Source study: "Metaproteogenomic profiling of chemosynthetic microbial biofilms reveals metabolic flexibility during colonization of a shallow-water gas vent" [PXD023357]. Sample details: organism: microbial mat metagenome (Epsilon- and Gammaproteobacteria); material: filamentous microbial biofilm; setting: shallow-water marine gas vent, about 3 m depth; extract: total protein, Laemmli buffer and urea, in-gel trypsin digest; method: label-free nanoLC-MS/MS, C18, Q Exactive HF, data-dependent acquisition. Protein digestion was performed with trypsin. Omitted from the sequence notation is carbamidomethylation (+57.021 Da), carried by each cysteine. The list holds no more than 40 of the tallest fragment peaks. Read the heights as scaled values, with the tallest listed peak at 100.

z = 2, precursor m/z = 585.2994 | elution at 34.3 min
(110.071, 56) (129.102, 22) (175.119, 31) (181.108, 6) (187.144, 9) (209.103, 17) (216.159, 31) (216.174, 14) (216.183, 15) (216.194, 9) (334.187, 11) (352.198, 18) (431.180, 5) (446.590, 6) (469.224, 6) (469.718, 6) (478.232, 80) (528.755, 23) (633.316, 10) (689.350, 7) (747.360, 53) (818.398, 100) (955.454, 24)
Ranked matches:
* LTHANSEIER (99%)
Modified residues: none
Matched intensity: 80%
Bonds covered: 6 of 9
Neutral mass: 1168.584 Da
Residues whose order the peaks leave open: S6-E9
Explained peaks:
- 110.071: Imm-H
- 175.119: y1
- 181.108: internal-HA-CO
- 187.144: a2
- 209.103: internal-HA
- 334.187: b3-H2O
- 352.198: b3
- 469.224: y8-H2O 2+
- 469.718: y8-NH3 2+
- 478.232: y8 2+
- 528.755: y9 2+
- 633.316: y5
- 747.360: y6
- 818.398: y7
- 955.454: y8